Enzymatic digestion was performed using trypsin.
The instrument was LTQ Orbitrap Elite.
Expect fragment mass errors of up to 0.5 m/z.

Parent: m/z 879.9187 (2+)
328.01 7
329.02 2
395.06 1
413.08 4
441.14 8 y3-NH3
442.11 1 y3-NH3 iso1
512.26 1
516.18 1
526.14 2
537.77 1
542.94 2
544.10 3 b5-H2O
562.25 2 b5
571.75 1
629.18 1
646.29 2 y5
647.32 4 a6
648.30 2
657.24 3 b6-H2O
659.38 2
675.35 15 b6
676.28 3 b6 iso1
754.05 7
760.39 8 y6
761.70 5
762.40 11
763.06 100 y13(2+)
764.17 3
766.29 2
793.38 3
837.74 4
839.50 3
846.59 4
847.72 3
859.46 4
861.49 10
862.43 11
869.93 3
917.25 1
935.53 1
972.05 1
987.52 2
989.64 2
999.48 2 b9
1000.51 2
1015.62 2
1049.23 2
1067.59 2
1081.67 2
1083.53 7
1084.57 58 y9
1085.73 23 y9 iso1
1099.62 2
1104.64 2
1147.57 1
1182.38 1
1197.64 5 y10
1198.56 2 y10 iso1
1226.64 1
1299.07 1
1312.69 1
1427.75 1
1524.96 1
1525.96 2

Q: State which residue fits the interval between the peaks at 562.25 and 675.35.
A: A residue mass of 113.08, that of leucine or isoleucine (L/I), matches the observed gap of 113.10.

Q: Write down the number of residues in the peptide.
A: The peptide is 15 residues long.

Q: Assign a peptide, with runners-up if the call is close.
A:
1. YAPDDIPNINSTC[+57.0215]FK[+4.0251] (high)

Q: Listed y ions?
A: y5, y6, y9, y10 and y13.

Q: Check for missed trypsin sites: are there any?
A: No, none.

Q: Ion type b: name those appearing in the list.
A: b5, b6 and b9.